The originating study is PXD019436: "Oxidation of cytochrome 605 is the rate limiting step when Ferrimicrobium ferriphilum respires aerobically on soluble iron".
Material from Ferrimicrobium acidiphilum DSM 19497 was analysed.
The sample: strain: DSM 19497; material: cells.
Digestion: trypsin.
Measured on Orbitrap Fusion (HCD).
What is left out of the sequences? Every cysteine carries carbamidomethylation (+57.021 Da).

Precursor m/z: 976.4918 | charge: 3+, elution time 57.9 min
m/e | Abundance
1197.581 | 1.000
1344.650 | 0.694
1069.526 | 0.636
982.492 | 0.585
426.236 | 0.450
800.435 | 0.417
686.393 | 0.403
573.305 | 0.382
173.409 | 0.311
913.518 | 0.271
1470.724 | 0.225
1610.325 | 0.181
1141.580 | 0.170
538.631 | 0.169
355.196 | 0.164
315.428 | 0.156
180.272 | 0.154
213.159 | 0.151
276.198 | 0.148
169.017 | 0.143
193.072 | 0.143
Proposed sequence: [Delta:H(2)C(2)]-TLNAFLGGLWQDGALFGASPEEAFYVK
How sure: possible, 40%
Observed mass: 2926.454 Da
Peak identities: 982.492 y8; 1069.526 y9; 1197.581 y11; 1344.650 y12; 355.196 b3; 426.236 b4; 573.305 b5; 686.393 b6; 800.435 b8; 913.518 b9; 213.159 a2